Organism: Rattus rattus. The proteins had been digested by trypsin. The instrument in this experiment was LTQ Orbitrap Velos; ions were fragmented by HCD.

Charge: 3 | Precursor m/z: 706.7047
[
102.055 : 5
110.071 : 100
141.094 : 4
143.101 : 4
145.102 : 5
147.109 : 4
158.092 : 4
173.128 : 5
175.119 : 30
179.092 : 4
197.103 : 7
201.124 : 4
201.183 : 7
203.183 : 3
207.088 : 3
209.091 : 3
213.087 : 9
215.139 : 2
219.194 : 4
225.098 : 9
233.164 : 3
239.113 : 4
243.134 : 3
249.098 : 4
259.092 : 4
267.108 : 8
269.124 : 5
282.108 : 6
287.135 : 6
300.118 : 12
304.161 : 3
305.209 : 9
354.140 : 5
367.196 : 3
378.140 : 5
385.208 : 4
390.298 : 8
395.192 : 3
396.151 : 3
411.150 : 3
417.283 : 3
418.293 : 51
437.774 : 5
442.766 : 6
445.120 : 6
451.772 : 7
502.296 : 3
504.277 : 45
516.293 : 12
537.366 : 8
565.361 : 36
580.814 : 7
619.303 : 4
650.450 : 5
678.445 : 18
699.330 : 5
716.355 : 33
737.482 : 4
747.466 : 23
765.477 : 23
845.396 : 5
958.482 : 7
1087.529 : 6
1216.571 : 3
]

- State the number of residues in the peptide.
  Residue count: 15.

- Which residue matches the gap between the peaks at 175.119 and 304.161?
  The separation is 129.042, consistent with glutamate (E) at residue mass 129.043.

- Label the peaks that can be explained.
  175.119 [y1], 304.161 [y2], 504.277 [y4], 619.303 [y5], 716.355 [y6], 845.396 [y7], 958.482 [y8], 1087.529 [y9], 1216.571 [y10], 418.293 [b1], 565.361 [b2], 678.445 [b3], 765.477 [b4], 451.772 [b5^2+], 516.293 [b6^2+], 580.814 [b7^2+], 158.092 [y1-17], 287.135 [y2-17], 699.330 [y6-17], 747.466 [b4-18], 442.766 [b5-18^2+], 390.298 [a1], 537.366 [a2], 650.450 [a3], 737.482 [a4], 173.128 [internal LS-28], 197.103 [internal SH-28], 201.124 [internal LS], 207.088 [internal SH-18], 213.087 [internal PD], 215.139 [internal EL-28], 225.098 [internal SH], 239.113 [internal HE-28], 243.134 [internal EL], 249.098 [internal HE-18], 259.092 [internal EE], 267.108 [internal HE], 282.108 [internal PDS-18], 300.118 [internal PDS], 354.140 [internal SHE], 378.140 [internal HEE-18], 396.151 [internal HEE], 102.055 [imm. E], 110.071 [imm. H], 305.209 [tag ion]

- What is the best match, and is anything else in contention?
  #1 (+304.21)-IFLSHEELEPDSIER | 99%